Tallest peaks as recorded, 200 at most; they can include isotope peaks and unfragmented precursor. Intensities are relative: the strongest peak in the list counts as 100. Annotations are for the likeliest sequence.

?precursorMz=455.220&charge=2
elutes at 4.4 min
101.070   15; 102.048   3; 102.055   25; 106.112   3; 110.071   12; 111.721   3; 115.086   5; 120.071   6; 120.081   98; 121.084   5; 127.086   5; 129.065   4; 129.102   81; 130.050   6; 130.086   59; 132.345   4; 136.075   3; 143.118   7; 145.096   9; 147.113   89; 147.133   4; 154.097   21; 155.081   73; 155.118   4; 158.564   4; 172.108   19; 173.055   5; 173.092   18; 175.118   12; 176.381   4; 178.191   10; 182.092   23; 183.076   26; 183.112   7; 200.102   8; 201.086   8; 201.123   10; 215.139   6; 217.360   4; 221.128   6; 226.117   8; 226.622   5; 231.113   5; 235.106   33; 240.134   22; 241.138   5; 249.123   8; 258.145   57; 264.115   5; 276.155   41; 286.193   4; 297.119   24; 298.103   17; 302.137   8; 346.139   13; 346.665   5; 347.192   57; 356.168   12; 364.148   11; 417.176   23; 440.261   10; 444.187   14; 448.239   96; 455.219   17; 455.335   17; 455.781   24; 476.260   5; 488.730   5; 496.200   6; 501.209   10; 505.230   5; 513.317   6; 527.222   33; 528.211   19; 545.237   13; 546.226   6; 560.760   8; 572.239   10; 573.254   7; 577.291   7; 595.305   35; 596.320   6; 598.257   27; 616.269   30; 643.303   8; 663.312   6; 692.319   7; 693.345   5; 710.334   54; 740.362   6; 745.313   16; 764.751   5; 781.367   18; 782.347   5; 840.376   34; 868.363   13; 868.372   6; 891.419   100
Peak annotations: 101.070 (a1), 102.055 (E immonium), 120.081 (F immonium), 121.084 (F immonium isotope), 129.102 (y1-H2O), 130.086 (y1-NH3), 145.096 (int. TA-CO), 147.113 (y1), 155.081 (int. TA-H2O), 172.108 (a2), 173.092 (int. TA), 182.092 (b2-H2O), 183.076 (b2-NH3), 200.102 (b2), 201.086 (int. AE), 221.128 (int. FT-CO), 231.113 (int. FT-H2O), 249.123 (int. FT), 258.145 (y2-H2O), 276.155 (y2), 297.119 (b3-H2O), 298.103 (b3-NH3), 346.139 (int. DFT-H2O), 346.665 (y6-H2O^2+), 347.192 (y3), 364.148 (int. DFT), 444.187 (b4-H2O), 448.239 (y4), 455.219 (p^2+), 545.237 (b5-H2O), 577.291 (y5-H2O), 595.305 (y5), 616.269 (b6-H2O), 692.319 (y6-H2O), 710.334 (y6), 745.313 (b7-H2O), 781.367 (y7)
Proposed sequence: QADFTAEK
Conf.: near certain
Close rivals: none found
Molecular formula: C39H60N10O15
Calculated mass: 908.4240 Da
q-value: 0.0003

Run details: Cleavage enzyme: trypsin. Measurements were performed with Orbitrap Fusion Lumos as the instrument.